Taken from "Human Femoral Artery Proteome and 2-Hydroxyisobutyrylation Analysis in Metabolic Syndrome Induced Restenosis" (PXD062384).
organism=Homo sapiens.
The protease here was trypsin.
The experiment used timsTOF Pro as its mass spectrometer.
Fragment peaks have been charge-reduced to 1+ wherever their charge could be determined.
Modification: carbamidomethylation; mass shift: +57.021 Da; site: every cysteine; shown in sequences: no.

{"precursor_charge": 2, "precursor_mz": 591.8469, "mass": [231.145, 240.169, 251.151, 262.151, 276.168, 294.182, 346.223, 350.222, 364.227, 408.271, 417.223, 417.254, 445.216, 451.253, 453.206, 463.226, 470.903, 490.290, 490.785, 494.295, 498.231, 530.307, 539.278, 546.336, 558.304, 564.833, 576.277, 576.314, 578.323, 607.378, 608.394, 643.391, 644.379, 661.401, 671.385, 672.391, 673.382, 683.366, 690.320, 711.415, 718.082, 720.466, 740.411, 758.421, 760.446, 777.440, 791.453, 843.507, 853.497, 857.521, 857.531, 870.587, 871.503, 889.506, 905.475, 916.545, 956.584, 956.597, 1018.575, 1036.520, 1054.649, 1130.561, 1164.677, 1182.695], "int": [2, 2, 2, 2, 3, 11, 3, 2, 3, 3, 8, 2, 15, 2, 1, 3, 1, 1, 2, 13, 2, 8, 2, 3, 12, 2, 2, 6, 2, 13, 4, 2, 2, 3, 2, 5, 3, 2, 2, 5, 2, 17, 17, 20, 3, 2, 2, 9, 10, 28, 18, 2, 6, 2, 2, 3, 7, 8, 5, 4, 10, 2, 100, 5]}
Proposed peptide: EPVHLLSLFK
Confidence: 99%
Lower-ranked matches: n/a
PTMs: none; Elemental formula: C57H91N13O14; Theoretical neutral mass: 1181.6808 Da; Bond coverage: 6 of 9; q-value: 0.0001; Source protein: Scinderin (SCIN, Q9Y6U3); Protein positions: 478-487; Taxon: Homo sapiens
Annotation: 294.182 = y2, 494.295 = y4, 607.378 = y5, 720.466 = y6, 857.521 = y7, 956.597 = y8, 463.226 = b4, 576.314 = b5, 889.506 = b8, 276.168 = y2-H2O, 445.216 = b4-H2O, 558.304 = b5-H2O, 671.385 = b6-H2O, 758.421 = b7-H2O, 871.503 = b8-H2O, 1018.575 = b9-H2O